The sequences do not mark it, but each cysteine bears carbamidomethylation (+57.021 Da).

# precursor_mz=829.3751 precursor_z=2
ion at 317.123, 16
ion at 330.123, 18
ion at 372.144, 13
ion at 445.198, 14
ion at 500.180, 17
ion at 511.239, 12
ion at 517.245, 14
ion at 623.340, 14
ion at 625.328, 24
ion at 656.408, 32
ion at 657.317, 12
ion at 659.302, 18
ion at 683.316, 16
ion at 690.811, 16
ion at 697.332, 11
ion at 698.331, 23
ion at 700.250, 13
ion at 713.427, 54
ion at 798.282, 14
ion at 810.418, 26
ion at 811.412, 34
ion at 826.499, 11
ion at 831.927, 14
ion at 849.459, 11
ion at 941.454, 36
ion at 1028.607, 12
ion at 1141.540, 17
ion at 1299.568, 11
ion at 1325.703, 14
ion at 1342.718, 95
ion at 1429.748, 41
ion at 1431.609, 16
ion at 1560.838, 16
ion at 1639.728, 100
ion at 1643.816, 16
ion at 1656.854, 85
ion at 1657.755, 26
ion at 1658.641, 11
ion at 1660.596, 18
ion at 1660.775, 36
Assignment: QMQEAEMIYQAGMK (90%)
Mods: none
Elemental formula: C69H112N18O23S3
Intensity explained: 15%
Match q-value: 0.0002
Protein match: Protein sel-1 homolog 1 (Sel1l, Q9Z2G6)
Peaks accounted for: 941.45 = y8 | 810.42 = y7 | 500.18 = b4-NH3 | 1141.54 = y10 | 690.81 = y12-H2O^2+ | 517.25 = y5-NH3 | 700.25 = b6-NH3 | 697.33 = y6

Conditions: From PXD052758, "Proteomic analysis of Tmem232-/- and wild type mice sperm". Taxonomy: Mus musculus. Sample conditions: material: sperm from caudal epididymis; time: 8 weeks old; multiplexed genotypes: Tmem232 knockout and wild type. Digestion: trypsin. Data acquired on timsTOF Pro. Charge deconvolution was applied to those fragments whose charge was readable.